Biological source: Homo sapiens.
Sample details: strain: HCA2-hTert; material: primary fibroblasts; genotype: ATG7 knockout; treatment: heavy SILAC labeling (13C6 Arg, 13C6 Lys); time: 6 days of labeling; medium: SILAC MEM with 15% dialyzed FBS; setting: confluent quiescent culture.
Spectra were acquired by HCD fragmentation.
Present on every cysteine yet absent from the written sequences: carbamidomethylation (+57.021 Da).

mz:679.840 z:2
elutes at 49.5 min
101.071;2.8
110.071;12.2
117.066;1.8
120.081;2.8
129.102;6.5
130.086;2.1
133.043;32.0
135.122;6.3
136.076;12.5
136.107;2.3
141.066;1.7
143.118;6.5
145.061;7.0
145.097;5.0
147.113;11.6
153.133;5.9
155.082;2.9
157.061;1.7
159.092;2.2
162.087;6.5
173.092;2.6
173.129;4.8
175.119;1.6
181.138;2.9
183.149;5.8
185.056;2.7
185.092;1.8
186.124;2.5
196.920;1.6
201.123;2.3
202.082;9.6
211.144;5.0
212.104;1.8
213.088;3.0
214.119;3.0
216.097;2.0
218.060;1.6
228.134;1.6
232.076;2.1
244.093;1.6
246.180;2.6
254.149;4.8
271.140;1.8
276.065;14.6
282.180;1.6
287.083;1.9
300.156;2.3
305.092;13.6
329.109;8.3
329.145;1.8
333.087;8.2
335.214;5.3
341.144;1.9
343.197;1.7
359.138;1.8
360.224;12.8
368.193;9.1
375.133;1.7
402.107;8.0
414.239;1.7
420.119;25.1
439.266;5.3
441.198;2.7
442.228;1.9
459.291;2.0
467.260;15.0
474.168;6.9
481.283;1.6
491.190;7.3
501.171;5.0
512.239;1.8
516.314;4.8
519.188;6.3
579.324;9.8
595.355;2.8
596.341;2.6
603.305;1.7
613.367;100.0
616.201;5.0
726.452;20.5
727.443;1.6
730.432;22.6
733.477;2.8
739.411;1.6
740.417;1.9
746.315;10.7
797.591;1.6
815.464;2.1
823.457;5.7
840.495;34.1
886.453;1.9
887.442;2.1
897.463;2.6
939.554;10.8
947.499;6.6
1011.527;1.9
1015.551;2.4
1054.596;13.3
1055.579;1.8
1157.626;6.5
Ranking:
#1 SGCDVNLPGVNVK, probability 0.99
Modifications: only the fixed ones
Molecular formula: C56H95N17O20S
Calculated mass: 1357.6660 Da
Explained intensity: 63%
Cleavages seen: 11 of 12
From protein: Neuroblast differentiation-associated protein AHNAK (AHNAK, Q09666)
Protein's organism: Homo sapiens
Stretches of unproven order: S1-G2
Peak labels: 117.066 (a2); 129.102 (y1-H2O); 130.086 (y1-NH3); 133.043 (imm(C(cam))); 145.061 (b2); 147.113 (y1); 155.082 (int(PG)); 183.149 (int(LP-CO)); 186.124 (int(VN-CO)); 211.144 (int(LP)); 214.119 (int(VN)); 218.060 (int(GC)); 228.134 (int(NL)); 246.180 (y2); 254.149 (int(PGV)); 271.140 (int(GVN)); 276.065 (int(CD)); 287.083 (b3-H2O); 305.092 (b3); 329.145 (int(DVN)); 333.087 (int(GCD)); 343.197 (y3-NH3); 360.224 (y3); 368.193 (int(PGVN)); 375.133 (int(CDV)); 402.107 (b4-H2O); 420.119 (b4); 442.228 (int(DVNL)); 459.291 (y4); 467.260 (int(PGVNV)); 491.190 (a5); 516.314 (y5); 519.188 (b5); 596.341 (y6-NH3); 613.367 (y6); 616.201 (b6-NH3); 726.452 (y7); 746.315 (b7); 840.495 (y8); 1054.596 (y10)